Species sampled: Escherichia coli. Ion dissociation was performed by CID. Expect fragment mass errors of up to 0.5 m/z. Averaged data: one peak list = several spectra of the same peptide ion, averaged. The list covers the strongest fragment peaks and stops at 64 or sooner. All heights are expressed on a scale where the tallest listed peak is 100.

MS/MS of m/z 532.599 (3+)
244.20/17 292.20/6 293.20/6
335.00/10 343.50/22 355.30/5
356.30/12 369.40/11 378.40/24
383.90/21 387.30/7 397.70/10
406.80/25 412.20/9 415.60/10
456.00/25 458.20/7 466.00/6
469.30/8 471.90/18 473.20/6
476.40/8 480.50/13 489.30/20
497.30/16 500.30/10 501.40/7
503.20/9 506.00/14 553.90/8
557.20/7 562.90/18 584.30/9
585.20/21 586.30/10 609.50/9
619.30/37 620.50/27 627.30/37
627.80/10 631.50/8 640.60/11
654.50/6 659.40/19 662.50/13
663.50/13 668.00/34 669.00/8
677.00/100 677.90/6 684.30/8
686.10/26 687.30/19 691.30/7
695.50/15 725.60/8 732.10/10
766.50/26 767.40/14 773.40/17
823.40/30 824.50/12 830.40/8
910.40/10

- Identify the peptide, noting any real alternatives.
  RNGGEATSGFFEVPK
Conf.: secure

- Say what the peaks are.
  {"y(2)": 244.20, "y(5)": 619.30, "y(6)": 766.50, "y(6)++": 383.90, "y(7)": 823.40, "y(7)++": 412.20, "y(8)": 910.40, "y(8)++": 456.00, "y(13)++": 663.50, "b(6)": 585.20, "b(8)": 773.40, "b(8)++": 387.30, "b(9)": 830.40, "b(9)++": 415.60, "b(10)++": 489.30, "b(11)++": 562.90, "b(12)++": 627.30, "b(13)++": 677.00, "b(14)++": 725.60, "y(13)-H2O++": 654.50, "b(13)-H2O++": 668.00, "a(6)": 557.20, "b(6) 13C": 586.30, "y(6) 13C": 767.40, "y(7) 13C": 824.50}

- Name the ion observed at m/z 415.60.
  Identity of m/z 415.60: b(9)++ - the first 9 residues (RNGGEATSG), charge 2+.